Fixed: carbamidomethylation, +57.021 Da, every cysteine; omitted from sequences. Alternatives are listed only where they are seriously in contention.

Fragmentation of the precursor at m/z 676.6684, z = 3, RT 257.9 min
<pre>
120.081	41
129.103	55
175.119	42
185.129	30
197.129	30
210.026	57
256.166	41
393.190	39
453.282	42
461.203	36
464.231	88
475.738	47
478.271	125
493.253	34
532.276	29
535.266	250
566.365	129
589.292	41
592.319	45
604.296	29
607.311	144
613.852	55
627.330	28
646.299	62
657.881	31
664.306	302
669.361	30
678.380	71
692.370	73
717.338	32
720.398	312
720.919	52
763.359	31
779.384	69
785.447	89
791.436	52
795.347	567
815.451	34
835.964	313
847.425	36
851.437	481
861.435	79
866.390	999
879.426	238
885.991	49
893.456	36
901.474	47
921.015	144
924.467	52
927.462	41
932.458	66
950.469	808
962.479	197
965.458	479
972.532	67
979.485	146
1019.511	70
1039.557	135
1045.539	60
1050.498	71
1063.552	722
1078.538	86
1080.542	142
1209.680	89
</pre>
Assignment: GLGHQVATDALVAMEAAMSR (prob. 90%)
Modifications: none
Chemical formula: C84H142N26O28S2
Theoretical neutral mass: 2026.9928 Da
Bonds covered: 12 of 19
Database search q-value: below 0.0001
Taxon: Toxoplasma gondii
Peaks accounted for: 866.390 y8, 950.469 b10, 1063.552 b11, 795.347 y7, 851.437 a9, 965.458 y9, 664.306 y6, 535.266 y5, 879.426 b9, 464.231 y4, 1078.538 y10, 861.435 b9-H2O, 932.458 b10-H2O, 646.299 y6-H2O, 1045.539 b11-H2O, 475.738 b10++, 592.319 b6, 175.119 y1, 927.462 b19++, 393.190 y3, 493.253 b5, 185.129 int. AL, 532.276 b11++

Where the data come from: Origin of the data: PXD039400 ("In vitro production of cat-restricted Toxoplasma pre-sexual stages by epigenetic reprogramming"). Species listed for the study: Homo sapiens and Toxoplasma gondii RH. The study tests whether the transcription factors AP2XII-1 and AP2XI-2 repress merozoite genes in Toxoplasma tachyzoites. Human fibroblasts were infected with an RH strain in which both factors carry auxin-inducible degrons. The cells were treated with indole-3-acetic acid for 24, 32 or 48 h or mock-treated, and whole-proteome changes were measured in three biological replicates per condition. Experimental condition: strain: RH AP2XII-1 mAID / AP2XI-2 mAID; material: infected human foreskin fibroblast cells; genotype: AP2XII-1 and AP2XI-2 conditional double knockdown (auxin-inducible degron); treatment: indole-3-acetic acid (AP2 depletion); time: 48 h; medium: DMEM with 10% fetal bovine serum. Protein cleavage by trypsin. Recorded on Q Exactive HF.